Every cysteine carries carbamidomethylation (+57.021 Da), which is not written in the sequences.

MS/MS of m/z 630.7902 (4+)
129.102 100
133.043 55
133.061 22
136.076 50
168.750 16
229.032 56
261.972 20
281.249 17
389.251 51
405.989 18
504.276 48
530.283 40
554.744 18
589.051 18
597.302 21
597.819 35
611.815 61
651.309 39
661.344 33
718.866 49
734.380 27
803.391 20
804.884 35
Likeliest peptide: KCSVIRDSLYVDGDCTM[Oxidation]DIRT [0.90]
Elemental formula: C102H170N30O38S3
Calculated monoisotopic mass: 2519.1454 Da
Precursor error: -5.4 ppm
Intensity explained: 54%
Bond coverage: 8 of 20
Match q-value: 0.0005
Taxon: Homo sapiens
Observed mass: 2519.132 Da
Order not fixed by the main ion series: K1-L9, G13-D14, C15-T16, I19-T21
What each peak is: 133.043 -> imm(C(cam)); 136.076 -> imm(Y); 389.251 -> y(3); 504.276 -> y(4); 530.283 -> b(9)^2+; 611.815 -> b(10)^2+; 651.309 -> y(5); 661.344 -> b(11)^2+; 718.866 -> b(12)^2+; 804.884 -> b(14)^2+

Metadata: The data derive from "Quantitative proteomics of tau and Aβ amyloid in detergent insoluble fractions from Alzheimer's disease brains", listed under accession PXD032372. The sample was taken from Homo sapiens. Sample details: material: frontal cortex; clinical group: Alzheimer's disease. Digestion: Lys-N. Acquired on Orbitrap Eclipse with HCD.